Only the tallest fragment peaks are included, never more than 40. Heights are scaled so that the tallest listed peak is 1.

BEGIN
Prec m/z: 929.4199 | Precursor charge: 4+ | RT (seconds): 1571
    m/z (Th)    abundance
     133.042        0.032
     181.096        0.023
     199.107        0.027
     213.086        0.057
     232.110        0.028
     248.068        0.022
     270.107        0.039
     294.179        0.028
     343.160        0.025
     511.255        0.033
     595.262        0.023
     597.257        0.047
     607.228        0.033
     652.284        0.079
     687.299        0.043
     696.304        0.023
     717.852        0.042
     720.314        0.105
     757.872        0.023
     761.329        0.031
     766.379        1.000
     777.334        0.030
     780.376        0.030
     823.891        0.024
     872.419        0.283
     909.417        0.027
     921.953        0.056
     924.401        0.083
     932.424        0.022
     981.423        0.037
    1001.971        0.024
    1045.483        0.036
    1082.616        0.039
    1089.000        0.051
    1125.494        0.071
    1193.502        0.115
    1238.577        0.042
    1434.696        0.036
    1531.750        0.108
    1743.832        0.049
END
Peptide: (+57.02)-C(+57.02)TC(+57.02)KIGFGPDPTFSSC(+57.02)VPDPPVISEEKGPC(+57.02)YR
Est. probability: 65%
Also possible: C(+57.02)TC(+57.02)K(+57.02)IGFGPDPTFSSC(+57.02)VPDPPVISEEKGPC(+57.02)YR - 10%
Positional isomers that this scan does not fully resolve.
Neutral mass: 3713.650 Da
Explained peaks for the leading candidate: 766.379 = y13++ | 872.419 = y15++ | 1193.502 = b10 | 1531.750 = y13 | 720.314 = b5 | 924.401 = b7 | 652.284 = y5 | 1125.494 = y9 | 213.086 = internal-PD | 921.953 = y16++ | 1089.000 = y19++ | 1743.832 = y15 | 597.257 = b10++ | 687.299 = b12-H2O++ | 717.852 = y12++ | 1238.577 = y10 | 270.107 = internal-GPD | 981.423 = b8 | 1045.483 = y18++ | 1434.696 = y12 | 511.255 = y13+++ | 607.228 = b4 | 133.042 = imm C(cam) | 761.329 = b13-NH3++ | 777.334 = b6 | 780.376 = y6 | 294.179 = internal-PPV | 199.107 = internal-PT | 909.417 = y7 | 1001.971 = y17++ | 823.891 = y14++ | 181.096 = internal-PT-H2O | 595.262 = y4 | 696.304 = b12++ | 757.872 = y13-NH3++ | 248.068 = internal-SC(+57.02)

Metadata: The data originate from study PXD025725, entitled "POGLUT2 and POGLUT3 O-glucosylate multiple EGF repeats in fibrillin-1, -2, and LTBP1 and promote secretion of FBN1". The origin of the sample is Homo sapiens. Experimental condition: strain: HEK293T; material: recombinant protein purified from conditioned medium; genotype: wild type; protein: LTBP1. Proteolysis was carried out with trypsin. Spectra from Q Exactive, fragmentation method HCD.